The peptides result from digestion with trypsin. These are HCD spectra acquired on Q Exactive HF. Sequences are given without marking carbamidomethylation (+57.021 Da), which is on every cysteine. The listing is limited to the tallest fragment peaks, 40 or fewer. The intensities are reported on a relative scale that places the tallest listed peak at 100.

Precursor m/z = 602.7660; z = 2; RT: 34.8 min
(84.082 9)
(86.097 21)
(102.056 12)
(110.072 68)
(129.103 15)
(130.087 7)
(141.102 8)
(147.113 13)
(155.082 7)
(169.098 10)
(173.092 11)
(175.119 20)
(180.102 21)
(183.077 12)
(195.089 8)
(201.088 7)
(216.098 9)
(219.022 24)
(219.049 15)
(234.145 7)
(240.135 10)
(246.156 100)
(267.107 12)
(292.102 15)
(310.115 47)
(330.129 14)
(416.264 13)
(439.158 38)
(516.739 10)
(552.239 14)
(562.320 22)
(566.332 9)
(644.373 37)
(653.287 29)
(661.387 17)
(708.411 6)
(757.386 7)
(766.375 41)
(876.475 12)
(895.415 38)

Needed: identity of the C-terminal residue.
Arginine (R).

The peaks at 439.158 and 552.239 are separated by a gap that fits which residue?
Observed difference: 113.081. Matching residue: leucine or isoleucine (L/I). Residue mass: 113.084.

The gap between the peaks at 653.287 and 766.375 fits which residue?
Subtraction gives 113.088, which matches the residue mass of leucine or isoleucine (L/I) (113.084).

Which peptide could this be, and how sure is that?
DGHEIYEDAR
Confidence: 0.99
Next best: none in contention

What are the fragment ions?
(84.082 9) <?>
(86.097 21) <L/I immonium>
(102.056 12) <E immonium>
(110.072 68) <H immonium>
(129.103 15) <?>
(130.087 7) <?>
(141.102 8) <?>
(147.113 13) <?>
(155.082 7) <?>
(169.098 10) <?>
(173.092 11) <?>
(175.119 20) <y1>
(180.102 21) <?>
(183.077 12) <?>
(195.089 8) <int. GH>
(201.088 7) <?>
(216.098 9) <?>
(219.022 24) <?>
(219.049 15) <?>
(234.145 7) <?>
(240.135 10) <?>
(246.156 100) <y2>
(267.107 12) <int. HE>
(292.102 15) <b3-H2O>
(310.115 47) <b3>
(330.129 14) <?>
(416.264 13) <?>
(439.158 38) <b4>
(516.739 10) <y8++>
(552.239 14) <b5>
(562.320 22) <?>
(566.332 9) <?>
(644.373 37) <?>
(653.287 29) <y5>
(661.387 17) <?>
(708.411 6) <?>
(757.386 7) <?>
(766.375 41) <y6>
(876.475 12) <?>
(895.415 38) <y7>

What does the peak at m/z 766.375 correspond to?
You are looking at y6 at m/z 766.375, which corresponds to the last 6 residues (IYEDAR), charge 1+.

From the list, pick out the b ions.
b3, b4 and b5.